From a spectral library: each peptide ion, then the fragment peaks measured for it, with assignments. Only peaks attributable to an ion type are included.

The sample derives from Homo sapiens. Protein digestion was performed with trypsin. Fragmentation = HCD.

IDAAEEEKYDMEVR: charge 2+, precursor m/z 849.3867
102.055[154] <imm. E>
175.119[454] <y1>
201.087[105] <int. AE>
201.123[139] <a2>
229.118[409] <b2>
258.108[131] <int. DAA>
259.092[116] <int. EE>
274.187[718] <y2>
300.155[610] <b3>
371.192[197] <b4>
387.150[251] <int. DAAE>
403.229[91] <y3>
500.234[90] <b5>
534.270[510] <y4>
629.271[108] <b6>
649.296[264] <y5>
655.289[143] <y10-H2O 2+>
664.295[172] <y10 2+>
699.812[285] <y11 2+>
735.331[999] <y12 2+>
792.843[446] <y13 2+>
812.359[579] <y6>
840.378[211] <precursor-H2O 2+>
940.456[379] <y7>
1069.496[328] <y8>
1164.500[143] <b10>
1198.538[329] <y9>
1327.581[245] <y10>
1398.611[119] <y11>
Confidence: high, 99%